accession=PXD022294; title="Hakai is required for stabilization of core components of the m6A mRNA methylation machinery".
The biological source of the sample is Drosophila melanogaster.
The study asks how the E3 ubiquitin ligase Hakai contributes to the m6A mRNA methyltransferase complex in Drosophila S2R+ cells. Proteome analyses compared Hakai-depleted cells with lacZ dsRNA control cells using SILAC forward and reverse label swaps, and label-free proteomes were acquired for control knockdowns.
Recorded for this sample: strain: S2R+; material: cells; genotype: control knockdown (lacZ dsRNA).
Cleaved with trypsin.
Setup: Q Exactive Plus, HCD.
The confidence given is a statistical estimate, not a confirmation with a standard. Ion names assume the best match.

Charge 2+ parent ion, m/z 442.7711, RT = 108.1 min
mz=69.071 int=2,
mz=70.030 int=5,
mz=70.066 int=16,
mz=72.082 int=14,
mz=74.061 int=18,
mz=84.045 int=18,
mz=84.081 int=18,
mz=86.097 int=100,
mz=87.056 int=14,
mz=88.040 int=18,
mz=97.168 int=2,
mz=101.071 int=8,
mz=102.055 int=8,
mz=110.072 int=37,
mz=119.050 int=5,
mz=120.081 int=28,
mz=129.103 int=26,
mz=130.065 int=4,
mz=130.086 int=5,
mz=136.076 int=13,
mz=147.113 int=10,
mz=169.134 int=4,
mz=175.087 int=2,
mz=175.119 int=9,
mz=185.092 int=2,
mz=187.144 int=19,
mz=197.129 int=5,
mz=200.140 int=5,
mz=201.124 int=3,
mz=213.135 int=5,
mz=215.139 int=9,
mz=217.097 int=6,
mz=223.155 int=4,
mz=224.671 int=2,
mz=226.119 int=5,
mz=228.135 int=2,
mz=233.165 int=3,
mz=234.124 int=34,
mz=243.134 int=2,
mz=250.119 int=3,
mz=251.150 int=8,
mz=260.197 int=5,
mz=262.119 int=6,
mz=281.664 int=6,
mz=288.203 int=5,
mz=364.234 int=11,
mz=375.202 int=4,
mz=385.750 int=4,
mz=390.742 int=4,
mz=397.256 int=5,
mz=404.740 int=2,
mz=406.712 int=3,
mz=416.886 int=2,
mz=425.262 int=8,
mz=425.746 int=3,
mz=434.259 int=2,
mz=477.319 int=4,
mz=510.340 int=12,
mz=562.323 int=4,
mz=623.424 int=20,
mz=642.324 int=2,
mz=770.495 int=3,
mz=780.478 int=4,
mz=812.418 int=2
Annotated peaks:
- y1, 147.113
- y2, 260.197
- y3, 397.256
- y4, 510.340
- y5, 623.424
- y6, 770.495
- y6(2+), 385.750
- b2, 262.119
- b3, 375.202
- y1-18, 129.103
- y1-17, 130.086
- a1, 87.056
- a2, 234.124
- precursor-17(2+), 434.259
- internal LH-28, 223.155
- internal LH, 251.150
- internal LLH, 364.234
- internal LLHI, 477.319
- immonium K-17, 84.081
- immonium L/I, 86.097
- immonium H, 110.072
- immonium F, 120.081
First choice: NFLLHIK, firm
Precursor mass error: -0.4 ppm
Share of listed intensity explained: 58%
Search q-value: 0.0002
From protein: Dual E2 ubiquitin-conjugating enzyme/E3 ubiquitin-protein ligase BIRC6 (Bruce, A0A0B4KG50)
Location: 1187-1193
Protein's organism: Drosophila melanogaster